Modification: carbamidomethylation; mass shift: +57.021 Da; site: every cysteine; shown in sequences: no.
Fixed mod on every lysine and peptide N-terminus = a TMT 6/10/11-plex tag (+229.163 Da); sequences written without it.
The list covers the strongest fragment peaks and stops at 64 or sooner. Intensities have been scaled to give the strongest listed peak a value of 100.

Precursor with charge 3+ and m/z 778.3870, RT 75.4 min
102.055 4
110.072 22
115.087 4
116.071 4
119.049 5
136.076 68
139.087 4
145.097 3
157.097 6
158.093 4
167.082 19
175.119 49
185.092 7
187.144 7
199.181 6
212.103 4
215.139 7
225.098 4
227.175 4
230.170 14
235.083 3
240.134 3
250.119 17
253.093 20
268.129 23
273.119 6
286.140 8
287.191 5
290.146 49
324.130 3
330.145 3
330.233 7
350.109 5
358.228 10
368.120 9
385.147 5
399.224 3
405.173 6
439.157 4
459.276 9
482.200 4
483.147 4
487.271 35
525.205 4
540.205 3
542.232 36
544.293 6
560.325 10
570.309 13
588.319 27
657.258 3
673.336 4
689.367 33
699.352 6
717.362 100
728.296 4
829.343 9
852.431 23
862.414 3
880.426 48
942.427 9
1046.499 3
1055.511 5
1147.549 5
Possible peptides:
#1 GAETEYPSTLILTADHDDR (high, 99%)
Modified residues: only the fixed ones
Theoretical neutral mass: 2332.1386 Da
Precursor error: +0.3 ppm
Matched intensity: 91%
Cleavages seen: 15 of 18
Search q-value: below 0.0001
Taxon: Drosophila melanogaster
Precursor neutral mass: 2332.139 Da
Annotation: b5 717.362; imm. Y 136.076; y2 290.146; y1 175.119; b6 880.426; y4 542.232; b3 487.271; a5 689.367; b4 588.319; int. PST-H2O 268.129; a6 852.431; imm. H 110.072; int. DH 253.093; int. PS-H2O 167.082; whole tag 230.170; b4-H2O 570.309; b2 358.228; a4 560.325; int. DHD 368.120; y8 942.427; y7 829.343; a3 459.276; int. PST 286.140; int. TL-CO 187.144; a2 330.233; int. PS 185.092; int. TL 215.139; y3 405.173; b5-H2O 699.352; y2-NH3 273.119; int. LI-CO 199.181; int. PS-CO 157.097; b1 287.191; b9-H2O 1147.549; y9 1055.511; int. LI 227.175; y1-NH3 158.093; y6 728.296; int. DH-CO 225.098; imm. E 102.055; int. ADHD 439.157; int. DHDD 483.147; y4-NH3 525.205; b8-H2O 1046.499; int. ADH 324.130; y5 657.258; int. PSTL 399.224; b6-H2O 862.414

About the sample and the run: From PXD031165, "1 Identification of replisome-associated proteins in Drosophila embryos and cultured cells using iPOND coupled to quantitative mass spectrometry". The sample material stems from Drosophila melanogaster. Recorded for this sample: material: whole embryos; time: 3-5 h after egg laying (post-MZT); extract: iPOND streptavidin pull-down of EdU-labelled nascent chromatin; multiplexed conditions: EdU pulse and thymidine chase replicates. For digestion, trypsin was used. The fragmentation method was HCD.